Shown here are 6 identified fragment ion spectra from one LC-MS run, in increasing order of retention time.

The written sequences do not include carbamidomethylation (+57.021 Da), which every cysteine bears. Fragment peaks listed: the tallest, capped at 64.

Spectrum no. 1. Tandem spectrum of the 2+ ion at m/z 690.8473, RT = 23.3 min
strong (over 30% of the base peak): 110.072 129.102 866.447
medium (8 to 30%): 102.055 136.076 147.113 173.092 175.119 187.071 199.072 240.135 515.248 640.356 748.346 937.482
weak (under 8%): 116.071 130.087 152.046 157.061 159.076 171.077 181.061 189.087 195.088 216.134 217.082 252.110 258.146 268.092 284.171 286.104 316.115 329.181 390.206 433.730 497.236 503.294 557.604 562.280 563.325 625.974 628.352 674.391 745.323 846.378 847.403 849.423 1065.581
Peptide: GEEKAPEHLGASR [near certain]
Annotated peaks: 866.447 y(8)+ | 110.072 immonium H | 937.482 y(9)+ | 240.135 EK-H2O internal | 187.071 b(2)+ | 175.119 y(1)+ | 515.248 b(5)+ | 102.055 immonium E | 640.356 y(6)+ | 497.236 b(5)-H2O+ | 503.294 y(5)+ | 433.730 y(8)++ | 159.076 a(2)+ | 390.206 y(4)+ | 329.181 EKA internal | 849.423 y(8)-NH3+ | 258.146 EK internal | 316.115 b(3)+ | 1065.581 y(10)+

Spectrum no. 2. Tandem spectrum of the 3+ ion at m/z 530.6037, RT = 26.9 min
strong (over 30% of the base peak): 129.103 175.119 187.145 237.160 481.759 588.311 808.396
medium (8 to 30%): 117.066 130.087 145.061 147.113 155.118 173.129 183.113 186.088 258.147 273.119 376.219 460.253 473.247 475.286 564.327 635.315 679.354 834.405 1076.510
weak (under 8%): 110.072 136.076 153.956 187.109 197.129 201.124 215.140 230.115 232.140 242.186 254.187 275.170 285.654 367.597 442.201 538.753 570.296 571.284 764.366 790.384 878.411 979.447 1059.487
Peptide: SGQLKPTNECVTQK [near certain]
Annotated peaks: 129.103 y(1)-H2O+ | 376.219 y(3)+ | 1076.510 y(9)+ | 273.119 b(3)+ | 147.113 y(1)+ | 145.061 b(2)+ | 130.087 y(1)-NH3+ | 635.315 y(5)+ | 475.286 y(4)+ | 258.147 y(2)-NH3+ | 117.066 a(2)+ | 979.447 y(8)+ | 878.411 y(7)+ | 1059.487 y(9)-NH3+ | 764.366 y(6)+ | 538.753 y(9)++ | 275.170 y(2)+

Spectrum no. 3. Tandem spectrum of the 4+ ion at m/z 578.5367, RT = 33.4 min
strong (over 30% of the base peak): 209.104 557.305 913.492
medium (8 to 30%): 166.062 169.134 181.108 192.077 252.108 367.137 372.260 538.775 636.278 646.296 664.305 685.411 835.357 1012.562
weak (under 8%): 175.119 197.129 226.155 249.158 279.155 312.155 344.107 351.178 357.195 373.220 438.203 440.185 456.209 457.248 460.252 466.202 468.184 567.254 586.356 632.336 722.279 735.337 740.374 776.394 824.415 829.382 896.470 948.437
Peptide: AHPVDGSPATDGGHVPMKPSPTR [near certain]
Annotated peaks: 913.492 y(8)+ | 557.305 y(5)+ | 209.104 b(2)+ | 664.305 b(7)+ | 169.134 PV-CO internal | 646.296 b(7)-H2O+ | 181.108 a(2)+ | 1012.562 y(9)+ | 252.108 GGH internal | 367.137 DGGH internal | 373.220 y(3)+ | 312.155 PVD internal | 175.119 y(1)+ | 456.209 PVDGS internal | 824.415 y(16)++ | 460.252 y(4)+ | 197.129 PV internal | 896.470 y(8)-NH3+ | 740.374 y(14)++ | 279.155 y(5)++ | 226.155 KP internal | 357.195 PMK internal | 632.336 y(12)++ | 457.248 y(8)++ | 351.178 GGHV internal

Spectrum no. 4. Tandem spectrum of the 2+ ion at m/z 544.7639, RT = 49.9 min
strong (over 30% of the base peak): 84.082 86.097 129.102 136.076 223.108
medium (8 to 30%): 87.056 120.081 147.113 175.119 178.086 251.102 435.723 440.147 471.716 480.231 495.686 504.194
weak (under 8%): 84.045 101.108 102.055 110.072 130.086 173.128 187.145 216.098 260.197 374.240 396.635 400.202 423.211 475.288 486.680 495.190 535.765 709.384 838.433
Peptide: SYESFTNLK [near certain]
Annotated peaks: 223.108 a(2)+ | 84.082 immonium K-NH3 | 129.102 y(1)-H2O+ | 86.097 immonium L/I | 136.076 immonium Y | 120.081 immonium F | 87.056 immonium N | 147.113 y(1)+ | 251.102 b(2)+ | 130.086 y(1)-NH3+ | 838.433 y(7)+ | 709.384 y(6)+ | 102.055 immonium E | 475.288 y(4)+ | 260.197 y(2)+ | 216.098 TN internal | 535.765 precursor-H2O++ | 84.045 immonium E-H2O | 101.108 immonium K | 374.240 y(3)+

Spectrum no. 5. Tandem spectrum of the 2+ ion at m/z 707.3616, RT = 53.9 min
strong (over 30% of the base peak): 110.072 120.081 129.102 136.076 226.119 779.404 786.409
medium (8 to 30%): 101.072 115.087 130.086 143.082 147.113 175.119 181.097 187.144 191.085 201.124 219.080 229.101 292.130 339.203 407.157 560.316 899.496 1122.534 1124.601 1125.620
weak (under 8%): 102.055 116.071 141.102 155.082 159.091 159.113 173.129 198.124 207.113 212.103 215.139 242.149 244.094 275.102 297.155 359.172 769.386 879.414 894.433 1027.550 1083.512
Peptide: SMAPQIPETGNLR [near certain]
Annotated peaks: 786.409 y(7)+ | 175.119 y(1)+ | 1124.601 y(10)+ | 899.496 y(8)+ | 191.085 a(2)+ | 219.080 b(2)+ | 101.072 immonium Q | 339.203 PQI internal | 560.316 y(5)+ | 1027.550 y(9)+ | 102.055 immonium E | 297.155 APQ internal | 769.386 y(7)-NH3+

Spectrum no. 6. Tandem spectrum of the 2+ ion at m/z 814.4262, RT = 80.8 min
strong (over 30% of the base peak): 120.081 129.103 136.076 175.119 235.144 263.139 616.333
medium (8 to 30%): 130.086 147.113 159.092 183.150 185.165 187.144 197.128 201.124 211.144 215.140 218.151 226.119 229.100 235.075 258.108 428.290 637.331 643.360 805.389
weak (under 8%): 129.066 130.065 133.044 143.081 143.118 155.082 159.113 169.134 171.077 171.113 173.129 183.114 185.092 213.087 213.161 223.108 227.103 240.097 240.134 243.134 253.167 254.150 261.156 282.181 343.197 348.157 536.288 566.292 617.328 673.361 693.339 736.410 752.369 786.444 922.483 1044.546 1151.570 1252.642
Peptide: YVLTGATWVTGAFNK [near certain]
Annotated peaks: 136.076 immonium Y | 129.103 y(1)-H2O+ | 120.081 immonium F | 235.144 a(2)+ | 263.139 b(2)+ | 147.113 y(1)+ | 215.140 LT internal | 637.331 y(6)+ | 159.092 immonium W | 197.128 LT-H2O internal | 201.124 VT internal | 130.086 y(1)-NH3+ | 187.144 LT-CO internal | 185.165 VL-CO internal | 536.288 y(5)+ | 736.410 y(7)+ | 173.129 VT-CO internal | 183.114 VT-H2O internal | 343.197 LTGA internal | 213.161 VL internal | 922.483 y(8)+ | 129.066 GA internal | 261.156 y(2)+ | 1252.642 y(12)+ | 1151.570 y(11)+

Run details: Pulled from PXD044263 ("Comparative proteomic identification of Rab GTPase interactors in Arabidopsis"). This sample is of Arabidopsis thaliana origin. Liquid-grown seedling roots treated with NAA; DTSSP crosslinking, microsome solubilisation in CHAPS, anti-GFP magnetic bead co-IP; short SDS-PAGE, in-gel trypsin digestion; C18 nanoLC 60 min gradient, Q Exactive HF, top-12 HCD. Sample conditions: strain: Col-0; material: roots; treatment: naphthyl acetic acid; dose: 5 µM; time: 3 days after treatment (17 days growth); medium: 0.3x Murashige and Skoog, 1% sucrose, liquid; extract: anti-GFP co-immunoprecipitation of crosslinked microsomes. The proteins had been digested by trypsin.